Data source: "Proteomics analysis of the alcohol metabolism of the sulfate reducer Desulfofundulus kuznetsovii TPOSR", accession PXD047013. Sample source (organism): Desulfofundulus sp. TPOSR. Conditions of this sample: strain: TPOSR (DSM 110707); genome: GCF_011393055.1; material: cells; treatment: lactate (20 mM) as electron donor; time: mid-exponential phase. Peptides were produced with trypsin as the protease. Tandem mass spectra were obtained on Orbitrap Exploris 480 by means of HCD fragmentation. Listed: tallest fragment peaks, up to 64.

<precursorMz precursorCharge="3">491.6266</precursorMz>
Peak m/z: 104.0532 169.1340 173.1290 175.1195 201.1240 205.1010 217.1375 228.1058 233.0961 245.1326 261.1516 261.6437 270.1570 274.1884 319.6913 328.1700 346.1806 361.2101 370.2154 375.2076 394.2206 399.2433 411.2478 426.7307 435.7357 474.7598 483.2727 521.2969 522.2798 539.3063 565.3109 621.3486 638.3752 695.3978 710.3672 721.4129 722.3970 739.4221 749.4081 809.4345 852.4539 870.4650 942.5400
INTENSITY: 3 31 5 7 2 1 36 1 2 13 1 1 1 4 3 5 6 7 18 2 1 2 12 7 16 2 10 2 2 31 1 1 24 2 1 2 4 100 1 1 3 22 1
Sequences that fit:
#1 VFGKVPGKEDIKR	0.90
Mods: none; Formula: C67H113N19O18; Calculated monoisotopic mass: 1471.8511 Da; Explained intensity: 2%; Backbone bonds with an ion: 3 of 12; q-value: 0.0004
Identified fragments: 175.1195 = y(1), 521.2969 = y(9)²⁺, 942.5400 = b(9)